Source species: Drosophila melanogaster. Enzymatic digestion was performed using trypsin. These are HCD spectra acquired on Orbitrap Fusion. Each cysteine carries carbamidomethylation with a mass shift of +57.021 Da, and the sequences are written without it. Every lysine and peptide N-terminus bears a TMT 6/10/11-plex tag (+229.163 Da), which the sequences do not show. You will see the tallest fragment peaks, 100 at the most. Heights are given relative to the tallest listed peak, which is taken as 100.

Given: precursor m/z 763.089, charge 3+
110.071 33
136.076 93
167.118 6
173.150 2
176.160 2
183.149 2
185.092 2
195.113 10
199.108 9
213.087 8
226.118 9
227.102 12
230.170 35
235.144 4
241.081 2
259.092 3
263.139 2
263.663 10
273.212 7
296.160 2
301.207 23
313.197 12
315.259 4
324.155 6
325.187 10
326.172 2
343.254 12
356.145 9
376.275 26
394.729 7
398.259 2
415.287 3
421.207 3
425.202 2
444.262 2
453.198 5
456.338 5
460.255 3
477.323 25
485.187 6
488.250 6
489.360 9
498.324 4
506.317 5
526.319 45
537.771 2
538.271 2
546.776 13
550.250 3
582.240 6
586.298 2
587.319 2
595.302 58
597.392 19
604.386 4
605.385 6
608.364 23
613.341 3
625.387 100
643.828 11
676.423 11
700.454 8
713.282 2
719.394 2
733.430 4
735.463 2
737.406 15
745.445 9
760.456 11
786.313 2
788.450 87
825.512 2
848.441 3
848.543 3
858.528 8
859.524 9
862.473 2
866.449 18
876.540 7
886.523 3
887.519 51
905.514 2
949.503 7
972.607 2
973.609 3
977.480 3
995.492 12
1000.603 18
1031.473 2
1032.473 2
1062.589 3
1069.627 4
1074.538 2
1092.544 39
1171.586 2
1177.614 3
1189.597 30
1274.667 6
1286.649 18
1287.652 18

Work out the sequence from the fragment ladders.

The 3+ precursor ion, m/z 763.089, has neutral mass 2286.245 Da.

y fragments, read from the C-terminus, starting with one water and one proton (19.018):
y1 376.275: +357.257 = K(+229.16)
y2 489.360: +113.085 = L/I
y3 604.386: +115.026 = D
y4 733.430: +129.044 = E
y5 862.473: +129.043 = E
y6 949.503: +87.030 = S
y7 1062.589: +113.086 = L/I
y8 1177.614: +115.025 = D
y9 1274.667: +97.053 = P
Beyond the last y ion, up to the whole peptide (MH+): 1012.59 = an open gap

b ladder, starting at 1.007 for a proton, read from the N-terminus:
b1 343.254: +342.247 = L/I with the terminal +229.16
b2 506.317: +163.063 = Y
b3 605.385: +99.068 = V
b4 676.423: +71.038 = A
b6 876.540: +200.117 = a gap (could be L/I + S, or T + V, in either order)

Between the cleavages of b 876.540 and y 1274.667, by the precursor mass: 137.05 = H

The steps fix LYVA(200.117 Da)HPDLSEEDLK, where a mass stands for residues that they leave open. L stands for leucine or isoleucine, which have the same mass.

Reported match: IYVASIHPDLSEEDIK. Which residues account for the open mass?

200.117 Da is SI, whose residues add up to 200.116.
The peptide's calculated mass is 2286.251 Da.

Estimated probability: 99%
Fragment matches: 376.28 [y1], 489.36 [y2], 604.39 [y3], 733.43 [y4], 862.47 [y5], 949.50 [y6], 1062.59 [y7], 1177.61 [y8], 1274.67 [y9], 343.25 [b1], 506.32 [b2], 605.39 [b3], 676.42 [b4], 876.54 [b6], 613.34 [b9++], 745.45 [b5-H2O], 858.53 [b6-H2O], 315.26 [a1], 848.54 [a6], 326.17 [int(PDL)], 421.21 [int(YVAS)], 110.07 [Imm-H], 136.08 [Imm-Y], 230.17 [tag ion]
Likely co-fragmented peptide: APQVYVLPPPEEEMTK (3+, m/z 762.75): 398.26 [b2], 477.32 [y2], 526.32 [b3], 608.36 [y3], 625.39 [b4], 737.41 [y4], 788.45 [b5], 866.45 [y5], 887.52 [b6], 995.49 [y6], 1000.60 [b7], 1092.54 [y7], 1189.60 [y8], 1286.65 [y9]